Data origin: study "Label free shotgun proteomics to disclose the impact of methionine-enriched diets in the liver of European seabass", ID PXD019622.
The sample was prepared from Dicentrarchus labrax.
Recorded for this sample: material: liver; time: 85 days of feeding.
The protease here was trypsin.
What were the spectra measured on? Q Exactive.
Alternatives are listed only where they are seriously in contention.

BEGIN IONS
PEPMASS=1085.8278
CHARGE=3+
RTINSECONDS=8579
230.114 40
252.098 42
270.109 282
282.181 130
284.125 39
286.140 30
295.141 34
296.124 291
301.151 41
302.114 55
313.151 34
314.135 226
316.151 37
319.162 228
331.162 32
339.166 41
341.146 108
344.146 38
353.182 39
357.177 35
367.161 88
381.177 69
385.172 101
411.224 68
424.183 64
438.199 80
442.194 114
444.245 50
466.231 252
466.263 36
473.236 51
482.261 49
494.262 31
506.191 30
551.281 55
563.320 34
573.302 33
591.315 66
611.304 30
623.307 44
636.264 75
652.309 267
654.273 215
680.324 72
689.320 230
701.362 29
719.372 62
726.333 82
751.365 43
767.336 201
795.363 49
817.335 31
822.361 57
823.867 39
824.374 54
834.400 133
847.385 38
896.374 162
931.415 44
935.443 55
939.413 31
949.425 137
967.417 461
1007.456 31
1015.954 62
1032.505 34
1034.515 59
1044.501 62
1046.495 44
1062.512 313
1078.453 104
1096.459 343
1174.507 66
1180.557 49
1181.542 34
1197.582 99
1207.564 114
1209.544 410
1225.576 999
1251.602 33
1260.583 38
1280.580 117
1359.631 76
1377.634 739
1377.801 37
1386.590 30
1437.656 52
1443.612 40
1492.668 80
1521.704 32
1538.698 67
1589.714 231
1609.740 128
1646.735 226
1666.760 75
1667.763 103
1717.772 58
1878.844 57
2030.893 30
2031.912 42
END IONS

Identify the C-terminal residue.
Lysine [K].

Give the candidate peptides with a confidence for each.
KSDLFQDDLYPDTAGPDPALEAEDWFDGK, secure

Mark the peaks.
internal-TAG: 230.114
internal-GPD: 270.109
internal-PAL: 282.181
internal-DPA: 284.125
y3-H2O: 301.151
internal-DW: 302.114
b3-H2O: 313.151
b3-NH3: 314.135
internal-SDL: 316.151
y3: 319.162
b3: 331.162
internal-AGPD: 341.146
internal-DDL: 344.146
internal-GPDP: 367.161
internal-PDPA: 381.177
internal-PDTA: 385.172
internal-PALE: 411.224
internal-PDTAG: 442.194
b4: 444.245
y4: 466.231
internal-PALEA: 482.261
internal-PDPAL: 494.262
internal-FQDD: 506.191
a5: 563.320
b5-H2O: 573.302
b5: 591.315
internal-PALEAE: 611.304
internal-PDPALE: 623.307
y5: 652.309
y12²⁺: 689.320
b6-H2O: 701.362
b6: 719.372
y6: 767.336
y14²⁺: 795.363
y15²⁺: 823.867
y15²⁺+i: 824.374
b7: 834.400
y7: 896.374
b8-H2O: 931.415
b8: 949.425
y8: 967.417
y19²⁺: 1015.954
a9: 1034.515
b9-H2O: 1044.501
b9: 1062.512
y9-H2O: 1078.453
y9: 1096.459
b22²⁺: 1180.557
a10: 1197.582
b10-H2O: 1207.564
y10: 1209.544
b10: 1225.576
y11: 1280.580
y12-H2O: 1359.631
y12: 1377.634
b12: 1437.656
y13: 1492.668
b13: 1538.698
y14: 1589.714
b14: 1609.740
y15: 1646.735
b15: 1666.760
b15+i: 1667.763
y16: 1717.772
b17: 1878.844
y19: 2030.893
y19+i: 2031.912

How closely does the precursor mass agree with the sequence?
Calculated m/z: 1085.8262; error: +1.5 ppm.

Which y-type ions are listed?
y3, y4, y5, y6, y7, y8, y9, y10, y11, y12, y13, y14, y15, y16 and y19.

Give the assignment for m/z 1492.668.
Assignment for m/z 1492.668: y13, i.e. the last 13 residues (DPALEAEDWFDGK), charge 1+.

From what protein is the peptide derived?
Coronin (coro1ca, A0A8P4KB27), residues 1110 to 1138.